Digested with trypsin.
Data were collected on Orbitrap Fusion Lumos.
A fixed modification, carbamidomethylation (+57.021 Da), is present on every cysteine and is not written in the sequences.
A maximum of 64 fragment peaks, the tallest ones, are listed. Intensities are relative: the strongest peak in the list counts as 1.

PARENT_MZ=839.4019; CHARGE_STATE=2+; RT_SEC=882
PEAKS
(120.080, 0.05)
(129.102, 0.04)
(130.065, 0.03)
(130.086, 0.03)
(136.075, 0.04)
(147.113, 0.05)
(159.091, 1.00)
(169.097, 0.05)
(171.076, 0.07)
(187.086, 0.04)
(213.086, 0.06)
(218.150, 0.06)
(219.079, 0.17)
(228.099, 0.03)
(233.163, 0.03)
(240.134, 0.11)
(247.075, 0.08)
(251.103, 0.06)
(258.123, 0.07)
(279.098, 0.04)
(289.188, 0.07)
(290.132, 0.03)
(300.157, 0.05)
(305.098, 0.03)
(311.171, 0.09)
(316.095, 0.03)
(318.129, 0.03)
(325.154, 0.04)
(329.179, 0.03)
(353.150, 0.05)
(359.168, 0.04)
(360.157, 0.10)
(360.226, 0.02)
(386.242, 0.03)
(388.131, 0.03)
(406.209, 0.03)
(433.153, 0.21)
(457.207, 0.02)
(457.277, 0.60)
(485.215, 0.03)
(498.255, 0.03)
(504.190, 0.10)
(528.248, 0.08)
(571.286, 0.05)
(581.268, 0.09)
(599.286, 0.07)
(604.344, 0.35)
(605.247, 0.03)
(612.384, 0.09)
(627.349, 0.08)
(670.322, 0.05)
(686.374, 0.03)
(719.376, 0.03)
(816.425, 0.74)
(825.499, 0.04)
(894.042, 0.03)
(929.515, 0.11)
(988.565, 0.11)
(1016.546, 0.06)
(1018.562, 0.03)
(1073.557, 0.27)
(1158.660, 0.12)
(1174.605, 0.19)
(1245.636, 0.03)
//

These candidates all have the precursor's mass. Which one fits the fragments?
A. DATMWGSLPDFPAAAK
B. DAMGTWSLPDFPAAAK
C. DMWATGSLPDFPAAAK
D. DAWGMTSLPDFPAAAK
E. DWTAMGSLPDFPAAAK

DMWATGSLPDFPAAAK, listed as C.

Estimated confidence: near certain, 99%
Fragment annotation:
- 147.113: y1 +K
- 218.150: y2 +A
- 289.188: y3 +A
- 360.226: y4 +A
- 457.277: y5 +P
- 604.344: y6 +F
- 719.376: y7 +D
- 816.425: y8 +P
- 929.515: y9 +L
- 1016.546: y10 +S
- 1073.557: y11 +G
- 1174.605: y12 +T
- 1245.636: y13 +A
- 247.075: b2 +DM
- 433.153: b3 +W
- 504.190: b4 +A
- 605.247: b5 +T
- 129.102: y1-H2O
- 130.086: y1-NH3
- 219.079: a2
- 169.097: internal-PA
- 213.086: internal-PD
- 240.134: internal-PAA
- 258.123: internal-WA
- 290.132: internal-MW-CO
- 311.171: internal-PAAA
- 318.129: internal-MW
- 360.157: internal-PDF
- 457.207: internal-PDFP
- 528.248: internal-PDFPA
- 599.286: internal-PDFPAA
- 120.080: F immonium
- 159.091: W immonium